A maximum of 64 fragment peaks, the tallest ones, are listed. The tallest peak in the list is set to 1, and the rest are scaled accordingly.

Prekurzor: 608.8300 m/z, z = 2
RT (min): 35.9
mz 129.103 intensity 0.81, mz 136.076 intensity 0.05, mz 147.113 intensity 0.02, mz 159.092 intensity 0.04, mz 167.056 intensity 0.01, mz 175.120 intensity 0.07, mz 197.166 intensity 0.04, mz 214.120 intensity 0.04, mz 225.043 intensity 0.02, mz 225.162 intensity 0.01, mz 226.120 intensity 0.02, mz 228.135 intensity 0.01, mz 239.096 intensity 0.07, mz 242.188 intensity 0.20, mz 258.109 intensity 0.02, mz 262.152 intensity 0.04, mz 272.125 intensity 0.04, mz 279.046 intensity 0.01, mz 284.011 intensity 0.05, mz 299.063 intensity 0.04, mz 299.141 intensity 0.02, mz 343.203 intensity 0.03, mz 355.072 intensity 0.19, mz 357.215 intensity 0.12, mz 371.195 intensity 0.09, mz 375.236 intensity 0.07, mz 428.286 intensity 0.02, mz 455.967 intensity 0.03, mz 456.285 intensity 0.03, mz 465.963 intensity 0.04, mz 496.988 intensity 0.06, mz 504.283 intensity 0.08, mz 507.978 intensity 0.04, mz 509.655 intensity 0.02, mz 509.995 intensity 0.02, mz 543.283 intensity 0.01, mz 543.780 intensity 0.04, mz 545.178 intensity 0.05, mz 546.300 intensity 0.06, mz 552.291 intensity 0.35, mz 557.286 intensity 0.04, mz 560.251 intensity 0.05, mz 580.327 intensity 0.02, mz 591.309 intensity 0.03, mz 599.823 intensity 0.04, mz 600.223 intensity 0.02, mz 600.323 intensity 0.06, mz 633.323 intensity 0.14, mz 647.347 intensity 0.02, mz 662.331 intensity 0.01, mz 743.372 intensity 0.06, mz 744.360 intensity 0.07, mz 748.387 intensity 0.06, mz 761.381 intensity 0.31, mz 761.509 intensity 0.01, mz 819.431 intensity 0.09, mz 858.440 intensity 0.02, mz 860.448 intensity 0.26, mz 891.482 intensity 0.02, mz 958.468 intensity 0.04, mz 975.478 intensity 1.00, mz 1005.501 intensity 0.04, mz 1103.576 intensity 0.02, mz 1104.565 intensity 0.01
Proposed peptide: LKDVQEQ[Deamidated]LSR
Est. probability: 90%
PTMs: deamidation on Q7
Molecular formula: C51H89N15O19
Explained intensity: 56%
Backbone bonds with an ion: 9 of 9
Organism: Homo sapiens
Neutral mass: 1215.645 Da
Residues whose order the peaks leave open: none
Peak labels:
mz,ion
175.120,y1
225.162,b2-NH3
228.135,internal-VQ
242.188,b2
258.109,internal-QE
262.152,y2
357.215,b3
375.236,y3
428.286,a4
456.285,b4
504.283,y4
543.283,y9-H2O²⁺
543.780,y9-NH3²⁺
552.291,y9²⁺
599.823,precursor-H2O²⁺
600.323,precursor-NH3²⁺
633.323,y5
743.372,y6-H2O
744.360,y6-NH3
761.381,y6
860.448,y7
975.478,y8
1103.576,y9

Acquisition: Origin (species): Homo sapiens. Protein cleavage by trypsin. The peptide ions were fragmented by HCD.